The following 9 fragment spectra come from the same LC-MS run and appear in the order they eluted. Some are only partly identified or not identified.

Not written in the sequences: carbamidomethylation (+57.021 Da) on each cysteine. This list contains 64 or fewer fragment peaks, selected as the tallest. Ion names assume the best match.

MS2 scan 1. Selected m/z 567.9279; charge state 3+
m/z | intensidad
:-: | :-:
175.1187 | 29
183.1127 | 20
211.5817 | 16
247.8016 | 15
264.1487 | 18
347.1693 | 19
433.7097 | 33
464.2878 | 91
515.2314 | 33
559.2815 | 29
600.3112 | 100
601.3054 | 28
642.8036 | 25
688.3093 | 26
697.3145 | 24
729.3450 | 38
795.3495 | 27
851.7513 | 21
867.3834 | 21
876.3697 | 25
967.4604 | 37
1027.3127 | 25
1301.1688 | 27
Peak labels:
y6 600.3112
y7 729.3450
y9 967.4604
y8^2+ 433.7097
y1 175.1187
y3 347.1693
Match: INQM(+15.99)TMTHEGPVGDR
Reliability: 60%
Other possibilities: INQMTM(+15.99)THEGPVGDR [30%]
Source protein: MOSC domain-containing protein (B9G79_07485, A0A1Z3N7J6)
Residues: 19-33
Observed mass: 1700.762 Da

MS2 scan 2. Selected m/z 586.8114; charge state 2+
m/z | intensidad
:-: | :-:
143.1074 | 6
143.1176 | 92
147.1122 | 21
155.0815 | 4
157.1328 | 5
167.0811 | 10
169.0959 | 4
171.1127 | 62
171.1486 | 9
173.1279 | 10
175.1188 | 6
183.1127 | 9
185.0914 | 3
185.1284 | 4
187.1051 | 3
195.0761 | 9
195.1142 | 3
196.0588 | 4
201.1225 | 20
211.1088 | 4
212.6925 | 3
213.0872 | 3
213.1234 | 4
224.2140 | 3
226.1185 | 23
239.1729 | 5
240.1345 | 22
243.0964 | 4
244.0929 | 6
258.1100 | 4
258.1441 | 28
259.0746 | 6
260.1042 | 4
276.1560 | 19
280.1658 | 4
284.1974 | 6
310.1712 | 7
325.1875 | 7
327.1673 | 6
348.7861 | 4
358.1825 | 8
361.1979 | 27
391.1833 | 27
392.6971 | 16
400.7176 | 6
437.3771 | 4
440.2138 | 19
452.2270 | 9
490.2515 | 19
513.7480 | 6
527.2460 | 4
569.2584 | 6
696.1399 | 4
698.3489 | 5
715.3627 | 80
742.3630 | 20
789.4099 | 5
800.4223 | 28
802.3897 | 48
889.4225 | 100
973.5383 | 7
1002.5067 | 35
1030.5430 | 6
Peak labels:
y8 889.4225
a2 143.1176
y6 715.3627
b2 171.1127
y7 802.3897
y9 1002.5067
y2-H2O 258.1441
y3 391.1833
int PQ 226.1185
y1 147.1122
int LS 201.1225
int PQVD 440.2138
y4 490.2515
y2 276.1560
y7-H2O^2+ 392.6971
int LS-CO 173.1279
int SP-H2O 167.0811
int LS-H2O 183.1127
y6^2+ 358.1825
int PQV 325.1875
int PQVDE 569.2584
b3 284.1974
y6-NH3 698.3489
int SP 185.0914
Match: GILSSPQVDEK
Reliability: 99%
Mods: none
Observed mass: 1171.608 Da
Stretches of unproven order: G1-I2, P6-Q7

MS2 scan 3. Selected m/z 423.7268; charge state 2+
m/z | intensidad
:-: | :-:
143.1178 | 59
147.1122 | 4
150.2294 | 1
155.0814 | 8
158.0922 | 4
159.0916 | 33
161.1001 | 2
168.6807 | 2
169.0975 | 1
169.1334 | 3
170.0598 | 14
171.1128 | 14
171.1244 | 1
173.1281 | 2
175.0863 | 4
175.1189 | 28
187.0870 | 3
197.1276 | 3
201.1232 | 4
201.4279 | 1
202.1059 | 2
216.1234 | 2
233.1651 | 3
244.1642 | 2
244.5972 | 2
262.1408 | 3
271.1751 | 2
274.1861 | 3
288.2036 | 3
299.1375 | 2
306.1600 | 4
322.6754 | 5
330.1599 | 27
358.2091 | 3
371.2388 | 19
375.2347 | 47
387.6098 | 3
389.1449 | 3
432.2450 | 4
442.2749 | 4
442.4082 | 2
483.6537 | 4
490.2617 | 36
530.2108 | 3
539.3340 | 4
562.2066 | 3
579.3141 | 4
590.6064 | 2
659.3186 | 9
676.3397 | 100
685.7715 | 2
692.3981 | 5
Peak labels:
y5 676.3397
a2 143.1178
y3 375.2347
y4 490.2617
immonium W 159.0916
y1 175.1189
y5-NH3^2+ 330.1599
b2 171.1128
y5-NH3 659.3186
y1-NH3 158.0922
int SL 201.1232
y2 288.2036
int WDS 389.1449
y3-NH3 358.2091
y2-NH3 271.1751
int SL-CO 173.1281
Match: AVWDSLR
Reliability: 99%
Mods: none
Source protein: Maltose/maltodextrin transport permease-like protein (B9G79_12605, A0A1Z3NA65)
Residues: 367-373
Observed mass: 845.439 Da
Stretches of unproven order: A1-V2

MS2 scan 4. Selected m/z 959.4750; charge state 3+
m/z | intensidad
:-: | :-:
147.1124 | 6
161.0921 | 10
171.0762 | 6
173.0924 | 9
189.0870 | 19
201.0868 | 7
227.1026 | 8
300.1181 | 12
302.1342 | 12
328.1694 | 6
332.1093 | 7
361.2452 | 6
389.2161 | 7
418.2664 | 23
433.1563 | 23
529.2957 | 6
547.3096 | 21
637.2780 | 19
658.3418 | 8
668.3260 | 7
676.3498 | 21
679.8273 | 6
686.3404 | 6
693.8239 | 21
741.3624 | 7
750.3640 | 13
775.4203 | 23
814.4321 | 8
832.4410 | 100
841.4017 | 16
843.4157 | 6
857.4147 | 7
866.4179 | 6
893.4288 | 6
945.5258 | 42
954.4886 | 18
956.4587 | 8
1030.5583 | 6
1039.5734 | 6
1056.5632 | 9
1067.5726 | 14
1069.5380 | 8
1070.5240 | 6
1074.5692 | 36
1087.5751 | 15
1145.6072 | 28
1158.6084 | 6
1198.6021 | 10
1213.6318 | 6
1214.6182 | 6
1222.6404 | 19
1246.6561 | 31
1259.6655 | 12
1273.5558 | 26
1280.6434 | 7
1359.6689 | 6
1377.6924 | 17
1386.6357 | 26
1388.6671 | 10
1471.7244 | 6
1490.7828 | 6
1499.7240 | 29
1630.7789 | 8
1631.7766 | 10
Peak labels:
y8 832.4410
y9 945.5258
y10 1074.5692
y12 1246.6561
b13 1499.7240
y11 1145.6072
b11 1273.5558
b12 1386.6357
y4 418.2664
y7 775.4203
b4 433.1563
b12^2+ 693.8239
y5 547.3096
y6 676.3498
b2 189.0870
b11^2+ 637.2780
y22^2+ 1222.6404
y13 1377.6924
b13^2+ 750.3640
b3-H2O 300.1181
int TAE 302.1342
a2 161.0921
b14 iso1 1631.7766
y10-H2O 1056.5632
int TA 173.0924
b14 1630.7789
int PE 227.1026
y8-H2O 814.4321
y6-H2O 658.3418
int AE 201.0868
b13-H2O^2+ 741.3624
int SED 332.1093
y1 147.1124
b2-H2O 171.0762
y3 361.2452
y5-H2O 529.2957
a13 1471.7244
b15^2+ 866.4179
y22-H2O^2+ 1213.6318
y14 1490.7828
Match: TSEDPEVTREEILMTAEIGVEEGTLK
Reliability: 99%
Mods: none
Observed mass: 2875.403 Da
Stretches of unproven order: T1-S2, E3-D4, P5-E11, T24-L25

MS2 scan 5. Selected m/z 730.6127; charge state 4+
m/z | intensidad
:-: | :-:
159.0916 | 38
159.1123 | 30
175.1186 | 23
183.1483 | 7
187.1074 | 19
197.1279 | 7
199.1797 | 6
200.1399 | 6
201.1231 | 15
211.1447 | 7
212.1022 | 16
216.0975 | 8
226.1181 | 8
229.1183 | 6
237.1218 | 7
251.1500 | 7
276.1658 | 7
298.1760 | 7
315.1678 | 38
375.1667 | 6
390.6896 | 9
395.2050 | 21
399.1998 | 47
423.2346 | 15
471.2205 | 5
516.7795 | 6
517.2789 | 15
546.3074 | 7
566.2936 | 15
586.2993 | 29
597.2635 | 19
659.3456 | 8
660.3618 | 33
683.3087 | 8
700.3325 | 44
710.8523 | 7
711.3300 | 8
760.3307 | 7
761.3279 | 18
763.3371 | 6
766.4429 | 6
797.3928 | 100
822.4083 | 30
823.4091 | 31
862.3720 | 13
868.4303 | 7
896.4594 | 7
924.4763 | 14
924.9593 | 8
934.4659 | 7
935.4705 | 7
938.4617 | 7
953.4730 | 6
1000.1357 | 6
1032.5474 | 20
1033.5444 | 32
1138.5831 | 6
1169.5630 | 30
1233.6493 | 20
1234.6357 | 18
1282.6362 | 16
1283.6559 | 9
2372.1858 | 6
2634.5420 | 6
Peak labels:
y6 797.3928
y6^2+ 399.1998
y5 700.3325
immonium W 159.0916
b3 315.1678
y10 1169.5630
a2 159.1123
y4 586.2993
y1 175.1186
int HLGS 395.2050
b2 187.1074
int PN 212.1022
y11 1282.6362
y3 423.2346
int SL 201.1231
y16^2+ 924.4763
y6-NH3^2+ 390.6896
y5-NH3 683.3087
int VP 197.1279
y7 896.4594
y2 276.1658
int LH 251.1500
int ID 229.1183
int PNY 375.1667
int QIND 471.2205
Match: SVQINDQTWIDSLHLGSEVPNYFTR
Reliability: 99%
Mods: none
Observed mass: 2918.422 Da
Stretches of unproven order: S1-V2, I4-W9, I10-H14, G16-E18

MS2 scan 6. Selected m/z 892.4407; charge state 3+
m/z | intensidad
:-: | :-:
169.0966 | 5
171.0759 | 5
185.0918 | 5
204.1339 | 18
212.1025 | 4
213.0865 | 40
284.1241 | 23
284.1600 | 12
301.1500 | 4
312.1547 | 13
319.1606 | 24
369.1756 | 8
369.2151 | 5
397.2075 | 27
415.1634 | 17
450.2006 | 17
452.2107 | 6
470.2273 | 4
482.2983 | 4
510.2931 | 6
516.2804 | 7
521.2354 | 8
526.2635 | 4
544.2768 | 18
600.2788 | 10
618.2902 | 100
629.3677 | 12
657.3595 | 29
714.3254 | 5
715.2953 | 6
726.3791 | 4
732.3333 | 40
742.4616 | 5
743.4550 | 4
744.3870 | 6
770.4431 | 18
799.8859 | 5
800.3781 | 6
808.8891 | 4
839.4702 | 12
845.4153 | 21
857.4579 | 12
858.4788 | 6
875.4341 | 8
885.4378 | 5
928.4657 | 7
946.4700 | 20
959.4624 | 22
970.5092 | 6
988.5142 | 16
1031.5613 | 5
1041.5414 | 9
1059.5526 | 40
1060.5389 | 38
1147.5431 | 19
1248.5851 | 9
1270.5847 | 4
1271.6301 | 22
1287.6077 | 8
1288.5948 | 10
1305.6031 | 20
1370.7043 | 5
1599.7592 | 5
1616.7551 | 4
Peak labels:
y6 618.2902
b10 1059.5526
y7 732.3333
int PD 213.0865
b6 657.3595
b4 397.2075
y3 319.1606
int PGE 284.1241
b12 1271.6301
y9 959.4624
y8 845.4153
y13 1305.6031
y11 1147.5431
y2 204.1339
int PGELF 544.2768
b7 770.4431
int MAPD 415.1634
y4 450.2006
b9 988.5142
int PDV 312.1547
a6 629.3677
b8-H2O 839.4702
y6-H2O 600.2788
b10-H2O 1041.5414
y12 1248.5851
y5 521.2354
y13-H2O 1287.6077
int PDVG 369.1756
b5 510.2931
b9-H2O 970.5092
int PD-CO 185.0918
int AP 169.0966
b13 1370.7043
a4 369.2151
y7-H2O 714.3254
a10 1031.5613
y16^2+ 808.8891
a5 482.2983
int NP 212.1025
int PDVGT 470.2273
y3-H2O 301.1500
y16 1616.7551
Match: LPGELFISMAPDVGTSTNLNPAMDGK
Reliability: 99%
Mods: none
Observed mass: 2674.300 Da
Stretches of unproven order: L1-E4, S8-M9, P11-D12, S16-T17, G25-K26

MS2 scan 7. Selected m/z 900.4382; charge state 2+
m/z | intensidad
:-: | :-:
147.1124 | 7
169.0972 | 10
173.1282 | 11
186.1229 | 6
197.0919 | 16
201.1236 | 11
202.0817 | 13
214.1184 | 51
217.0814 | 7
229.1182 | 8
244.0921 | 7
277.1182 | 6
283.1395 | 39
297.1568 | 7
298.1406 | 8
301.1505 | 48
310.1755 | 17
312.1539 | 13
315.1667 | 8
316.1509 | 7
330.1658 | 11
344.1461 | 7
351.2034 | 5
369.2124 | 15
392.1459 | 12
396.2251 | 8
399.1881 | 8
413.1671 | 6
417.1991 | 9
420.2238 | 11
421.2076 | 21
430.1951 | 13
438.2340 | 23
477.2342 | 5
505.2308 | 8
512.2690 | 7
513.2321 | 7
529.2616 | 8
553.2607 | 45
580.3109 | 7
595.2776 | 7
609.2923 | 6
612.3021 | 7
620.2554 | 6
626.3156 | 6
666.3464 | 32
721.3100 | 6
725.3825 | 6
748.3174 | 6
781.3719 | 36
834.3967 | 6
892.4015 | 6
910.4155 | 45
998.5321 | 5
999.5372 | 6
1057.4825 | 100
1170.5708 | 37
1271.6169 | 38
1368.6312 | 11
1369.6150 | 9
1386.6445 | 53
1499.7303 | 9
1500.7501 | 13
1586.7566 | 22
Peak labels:
y8 1057.4825
y11 1386.6445
b2 214.1184
b3 301.1505
y4 553.2607
y7 910.4155
b3-H2O 283.1395
y10 1271.6169
y9 1170.5708
y6 781.3719
y5 666.3464
y3 438.2340
y13 1586.7566
y3-NH3 421.2076
y2 310.1755
b2-NH3 197.0919
int NS 202.0817
int LDT-H2O 312.1539
int NSLD 430.1951
int FED 392.1459
int LDT 330.1658
int SL 201.1236
y3-H2O 420.2238
int SL-CO 173.1282
y11-H2O 1368.6312
y12 1499.7303
y11-NH3 1369.6150
int SLDT 417.1991
b4-H2O 396.2251
int LFED 505.2308
int NSL 315.1667
int SLD-H2O 298.1406
b5 529.2616
int LD 229.1182
b6-H2O 612.3021
int DT 217.0814
y1 147.1124
int SLD 316.1509
int DID 344.1461
int DQ 244.0921
int NSL-H2O 297.1568
a2 186.1229
y7-H2O 892.4015
int FE 277.1182
b7-H2O 725.3825
int DTLF 477.2342
Match: VNSLDTLFEDIDQYK
Reliability: 99%
Mods: none
Source protein: Tol-Pal system subunit TolQ (B9G79_17400, A0A1Z3NCM9)
Residues: 74-88
Observed mass: 1798.862 Da
Stretches of unproven order: V1-N2

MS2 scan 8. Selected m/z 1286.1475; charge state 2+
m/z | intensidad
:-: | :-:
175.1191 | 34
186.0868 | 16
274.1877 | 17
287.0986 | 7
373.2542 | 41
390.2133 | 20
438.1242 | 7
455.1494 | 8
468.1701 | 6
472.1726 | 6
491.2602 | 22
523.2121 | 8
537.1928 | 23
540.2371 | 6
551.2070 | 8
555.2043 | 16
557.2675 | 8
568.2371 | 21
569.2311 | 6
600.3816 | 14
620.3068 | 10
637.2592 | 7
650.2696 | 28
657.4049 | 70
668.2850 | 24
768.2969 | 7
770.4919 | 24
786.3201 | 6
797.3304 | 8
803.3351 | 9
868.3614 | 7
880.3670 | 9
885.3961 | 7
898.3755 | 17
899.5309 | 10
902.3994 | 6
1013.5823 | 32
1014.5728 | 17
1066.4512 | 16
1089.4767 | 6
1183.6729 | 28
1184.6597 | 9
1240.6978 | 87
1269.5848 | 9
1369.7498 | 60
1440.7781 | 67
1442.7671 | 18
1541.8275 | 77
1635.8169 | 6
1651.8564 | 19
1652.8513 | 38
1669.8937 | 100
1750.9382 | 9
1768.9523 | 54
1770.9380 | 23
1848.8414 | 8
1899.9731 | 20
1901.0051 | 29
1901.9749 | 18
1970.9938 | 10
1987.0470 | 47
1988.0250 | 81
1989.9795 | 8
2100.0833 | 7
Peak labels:
y16 1669.8937
y12 1240.6978
y15 1541.8275
y6 657.4049
y14 1440.7781
y13 1369.7498
y17 1768.9523
y19 1987.0470
y3 373.2542
y16-NH3 1652.8513
y1 175.1191
y9 1013.5823
y11 1183.6729
y7 770.4919
b6-NH3 568.2371
y18 1899.9731
y16-H2O 1651.8564
y2 274.1877
b2 186.0868
y5 600.3816
y8 899.5309
y17-H2O 1750.9382
b8 803.3351
b5-NH3 455.1494
y20 2100.0833
int NDG 287.0986
b5 472.1726
b8-NH3 786.3201
b9 902.3994
Match: NANDGISMVQTAEGGLNEIGNIVVR
Reliability: 99%
Mods: none
Observed mass: 2570.280 Da
Stretches of unproven order: N1-A2, N3-G5, G15-L16, N21-I22

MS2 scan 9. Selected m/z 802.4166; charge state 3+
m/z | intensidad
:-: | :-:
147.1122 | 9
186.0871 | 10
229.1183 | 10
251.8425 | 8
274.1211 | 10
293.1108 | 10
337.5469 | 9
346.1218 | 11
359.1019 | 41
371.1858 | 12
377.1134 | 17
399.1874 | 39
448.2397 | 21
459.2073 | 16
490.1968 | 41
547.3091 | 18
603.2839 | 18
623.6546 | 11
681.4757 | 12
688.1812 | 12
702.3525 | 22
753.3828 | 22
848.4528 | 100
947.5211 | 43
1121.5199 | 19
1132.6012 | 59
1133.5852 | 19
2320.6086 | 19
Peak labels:
y8 848.4528
y11 1132.6012
y9 947.5211
b4 490.1968
b3-H2O 359.1019
b6 702.3525
y4 448.2397
y5 547.3091
b5 603.2839
b3 377.1134
int IDTE 459.2073
int DTE 346.1218
int GQ 186.0871
int CI 274.1211
int ID 229.1183
y1 147.1122
Match: DTCIIVIDTEIGQVGMIVDSVK
Reliability: 90%
Mods: only the fixed ones
Observed mass: 2404.228 Da
Stretches of unproven order: D1-C3, I7-I11, G12-Q13, G15-I17, D19-V21

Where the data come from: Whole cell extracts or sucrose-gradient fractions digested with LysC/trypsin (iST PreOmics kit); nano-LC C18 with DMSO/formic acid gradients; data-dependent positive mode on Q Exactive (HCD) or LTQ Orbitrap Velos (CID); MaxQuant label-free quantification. Sample details: organism: Bdellovibrio bacteriovorus; material: cells; extract: whole cell extract; method: Q Exactive, HCD, 120 min gradient. Proteolysis: trypsin. Acquired with HCD fragmentation.